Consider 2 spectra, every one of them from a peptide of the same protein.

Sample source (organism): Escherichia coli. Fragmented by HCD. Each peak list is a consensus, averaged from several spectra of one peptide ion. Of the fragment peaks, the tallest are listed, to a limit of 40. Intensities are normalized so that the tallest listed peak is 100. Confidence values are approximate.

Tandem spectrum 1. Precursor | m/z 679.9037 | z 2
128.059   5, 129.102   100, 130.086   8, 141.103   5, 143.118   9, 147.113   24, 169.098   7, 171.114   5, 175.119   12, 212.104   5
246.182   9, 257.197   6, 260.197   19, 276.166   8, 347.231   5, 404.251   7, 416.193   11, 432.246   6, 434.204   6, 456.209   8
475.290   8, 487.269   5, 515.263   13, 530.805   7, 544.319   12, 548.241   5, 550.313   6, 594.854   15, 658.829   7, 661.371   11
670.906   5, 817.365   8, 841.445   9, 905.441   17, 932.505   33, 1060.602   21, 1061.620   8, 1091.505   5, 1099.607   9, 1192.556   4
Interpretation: GLKKGTTLQGDLK
How sure: 99%
Peak assignments: 129.102 (y1-18), 130.086 (y1-17), 143.118 (a2), 147.113 (y1), 171.114 (b2), 260.197 (y2), 432.246 (y4), 530.805 (y10(2+)), 550.313 (b11(2+)), 594.854 (y11(2+)), 670.906 (p-18(2+)), 932.505 (y9), 1060.602 (y10), 1061.620 (y10 isotope), 1099.607 (b11)

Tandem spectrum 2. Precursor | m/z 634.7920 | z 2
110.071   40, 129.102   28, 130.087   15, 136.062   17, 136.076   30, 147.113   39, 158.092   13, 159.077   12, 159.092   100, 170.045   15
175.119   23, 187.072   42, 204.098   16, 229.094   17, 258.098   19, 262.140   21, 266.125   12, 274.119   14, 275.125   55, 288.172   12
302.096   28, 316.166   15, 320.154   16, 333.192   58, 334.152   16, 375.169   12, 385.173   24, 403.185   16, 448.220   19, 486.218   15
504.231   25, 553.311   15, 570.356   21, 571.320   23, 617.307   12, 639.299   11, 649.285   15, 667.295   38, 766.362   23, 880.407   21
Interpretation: HHQTYVNNANA
How sure: 98%
Peak assignments: 110.071 (H immonium), 136.076 (Y immonium), 187.072 (y2-17), 204.098 (y2), 229.094 (int(NN)), 266.125 (int(HQ)), 275.125 (b2), 334.152 (b5(2+)), 375.169 (b6-17(2+)), 385.173 (b3-18), 403.185 (b3), 486.218 (b4-18), 504.231 (b4), 639.299 (a5), 649.285 (b5-18), 667.295 (b5), 766.362 (b6), 880.407 (b7)

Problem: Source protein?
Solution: Superoxide dismutase [Mn] (sodA, P00448).

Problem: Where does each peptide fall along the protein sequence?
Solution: HHQTYVNNANA (31-41), GLKKGTTLQGDLK (88-100).

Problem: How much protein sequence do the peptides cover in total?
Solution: Coverage 12% (24/206 residues).